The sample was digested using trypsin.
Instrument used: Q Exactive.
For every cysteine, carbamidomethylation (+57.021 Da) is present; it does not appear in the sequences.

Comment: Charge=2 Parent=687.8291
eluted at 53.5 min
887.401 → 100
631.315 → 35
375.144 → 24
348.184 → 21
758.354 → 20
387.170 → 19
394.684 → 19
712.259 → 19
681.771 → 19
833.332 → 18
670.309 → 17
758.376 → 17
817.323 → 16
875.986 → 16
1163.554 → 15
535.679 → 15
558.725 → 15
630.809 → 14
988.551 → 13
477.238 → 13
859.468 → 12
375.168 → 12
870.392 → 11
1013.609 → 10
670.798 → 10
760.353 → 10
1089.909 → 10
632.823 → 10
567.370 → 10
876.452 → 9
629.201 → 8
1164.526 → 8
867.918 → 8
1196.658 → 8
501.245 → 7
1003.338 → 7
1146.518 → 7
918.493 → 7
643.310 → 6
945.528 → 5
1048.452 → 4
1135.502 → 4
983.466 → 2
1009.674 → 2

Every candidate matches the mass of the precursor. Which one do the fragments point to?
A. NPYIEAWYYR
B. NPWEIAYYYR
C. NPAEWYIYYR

The answer is A.

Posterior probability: 0.99
Ions assigned: b3 = 375.17 | YIEA internal = 477.24 | y3 = 501.25 | y9^2 = 630.81 | b6-H2O = 670.31 | y5 = 758.35 | y6-NH3 = 870.39 | y6 = 887.40 | y7-NH3 = 983.47 | y8-NH3 = 1146.52 | y8 = 1163.55